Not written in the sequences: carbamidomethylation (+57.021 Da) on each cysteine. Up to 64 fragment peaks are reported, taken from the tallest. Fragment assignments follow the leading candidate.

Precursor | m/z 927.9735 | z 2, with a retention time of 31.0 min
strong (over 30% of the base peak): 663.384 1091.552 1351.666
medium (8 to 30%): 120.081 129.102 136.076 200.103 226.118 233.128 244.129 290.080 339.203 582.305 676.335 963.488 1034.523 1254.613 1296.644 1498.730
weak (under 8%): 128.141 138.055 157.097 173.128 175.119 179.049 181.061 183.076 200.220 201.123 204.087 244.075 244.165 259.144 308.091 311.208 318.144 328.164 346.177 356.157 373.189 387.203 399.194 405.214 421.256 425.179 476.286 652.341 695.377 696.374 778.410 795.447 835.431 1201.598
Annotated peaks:
- y1, 175.12
- y3, 421.26
- y5, 663.38
- y6, 778.41
- y7, 835.43
- y9, 963.49
- y10, 1034.52
- y11, 1091.55
- y12, 1254.61
- y13, 1351.67
- y13++, 676.34
- y14, 1498.73
- b2, 157.10
- b3, 244.13
- b3-H2O, 226.12
- b4-H2O, 339.20
- a2, 129.10
- internal SL-CO, 173.13
- internal AGA, 200.10
- internal SL, 201.12
- internal PYG, 318.14
- F immonium, 120.08
- Y immonium, 136.08
First choice: GVSLFPYGAGAGDLEFVR (confidence 0.99)
Error: +0.7 ppm | Intensity explained: 69% | Bonds covered: 13 of 17 | Protein: Mucin-4 (MUC4, Q99102) | Species: Homo sapiens

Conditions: Taxonomy: Homo sapiens. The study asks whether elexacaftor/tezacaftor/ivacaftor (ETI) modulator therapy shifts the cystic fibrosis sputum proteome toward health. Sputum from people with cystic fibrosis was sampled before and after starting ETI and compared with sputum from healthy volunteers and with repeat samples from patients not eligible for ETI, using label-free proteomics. Experimental condition: material: sputum. enzyme=trypsin. Acquisition was done on Q Exactive HF.